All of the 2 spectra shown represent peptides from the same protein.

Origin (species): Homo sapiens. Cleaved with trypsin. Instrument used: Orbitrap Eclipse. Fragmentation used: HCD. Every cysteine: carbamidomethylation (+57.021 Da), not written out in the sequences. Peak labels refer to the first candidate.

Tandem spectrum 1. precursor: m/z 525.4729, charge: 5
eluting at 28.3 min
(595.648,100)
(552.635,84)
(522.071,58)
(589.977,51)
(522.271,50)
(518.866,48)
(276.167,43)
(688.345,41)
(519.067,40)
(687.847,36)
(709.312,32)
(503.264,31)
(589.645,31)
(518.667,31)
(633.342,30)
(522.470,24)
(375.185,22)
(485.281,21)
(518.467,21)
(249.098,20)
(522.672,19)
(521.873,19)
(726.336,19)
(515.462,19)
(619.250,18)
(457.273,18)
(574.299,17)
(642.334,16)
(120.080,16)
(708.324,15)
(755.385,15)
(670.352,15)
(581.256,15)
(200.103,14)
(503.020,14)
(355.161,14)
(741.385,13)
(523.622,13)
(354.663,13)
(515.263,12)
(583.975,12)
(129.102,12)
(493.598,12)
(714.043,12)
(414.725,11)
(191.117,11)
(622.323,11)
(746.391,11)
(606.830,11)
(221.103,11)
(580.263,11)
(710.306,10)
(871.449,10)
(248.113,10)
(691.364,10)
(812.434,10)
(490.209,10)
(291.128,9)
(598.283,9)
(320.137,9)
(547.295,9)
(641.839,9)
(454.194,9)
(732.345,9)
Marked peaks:
120.080: imm(F)
248.113: b2-H2O
249.098: b2-NH3
276.167: y2
291.128: b5-NH3++
320.137: b3-NH3
354.663: b6-H2O++
355.161: b6-NH3++
457.273: y7++
485.281: y12+++
503.264: internal FNQL
521.873: precursor-H2O^5
522.071: precursor-NH3^5
522.271: precursor-NH3^5 M+1
522.470: precursor-NH3^5 M+2
522.672: precursor-NH3^5 M+3
523.622: y13+++
547.295: y4
552.635: y14+++
580.263: b5-H2O
595.648: y15+++
606.830: y10++
633.342: y16+++
708.324: b6-H2O
709.312: b6-NH3
714.043: y18+++
726.336: b6
Likeliest peptide: QHAFNQLESDKLSPDRPIRDTR (0.99)

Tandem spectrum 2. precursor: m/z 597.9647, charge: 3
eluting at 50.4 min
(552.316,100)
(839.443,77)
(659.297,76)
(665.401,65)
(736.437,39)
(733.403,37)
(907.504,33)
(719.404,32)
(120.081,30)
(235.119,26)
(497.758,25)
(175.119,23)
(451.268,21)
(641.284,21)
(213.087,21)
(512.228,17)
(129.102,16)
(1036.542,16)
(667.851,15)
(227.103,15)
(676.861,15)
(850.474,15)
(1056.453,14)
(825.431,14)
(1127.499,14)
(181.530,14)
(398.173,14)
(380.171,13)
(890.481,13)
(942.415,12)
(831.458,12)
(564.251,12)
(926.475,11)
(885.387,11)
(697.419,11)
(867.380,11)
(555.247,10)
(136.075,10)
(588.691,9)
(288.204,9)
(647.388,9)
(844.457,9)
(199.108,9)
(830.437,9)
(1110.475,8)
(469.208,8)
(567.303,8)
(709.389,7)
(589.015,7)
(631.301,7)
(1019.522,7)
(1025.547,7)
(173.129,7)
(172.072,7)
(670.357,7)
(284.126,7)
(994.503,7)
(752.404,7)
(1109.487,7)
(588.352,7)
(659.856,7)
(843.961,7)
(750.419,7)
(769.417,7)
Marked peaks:
120.081: imm(F)
136.075: imm(Y)
172.072: internal GN
175.119: y1
199.108: internal PE-CO
227.103: internal PE
235.119: b2
284.126: internal PEG
288.204: y2
380.171: b3-H2O
451.268: y3
469.208: internal PEGNA
512.228: b4
552.316: y4
555.247: b10-H2O++
564.251: b10++
567.303: y10++
631.301: a5
641.284: b5-H2O
647.388: y5-H2O
659.297: b5
665.401: y5
719.404: y6-NH3
736.437: y6
850.474: y7
867.380: b7-H2O
885.387: b7
890.481: y8-NH3
907.504: y8
942.415: b8
1019.522: y9-NH3
1036.542: y9
1056.453: b9
1109.487: b10-H2O
1110.475: b10-NH3
1127.499: b10
Likeliest peptide: HPYNFPEGNALTYIR (0.99)

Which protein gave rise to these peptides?
Polypeptide N-acetylgalactosaminyltransferase 16 (GALNT16, Q8N428).

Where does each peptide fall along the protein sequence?
QHAFNQLESDKLSPDRPIRDTR (88-109), HPYNFPEGNALTYIR (351-365).

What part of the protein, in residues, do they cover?
The protein has 558 residues and they cover 37 of them (7%).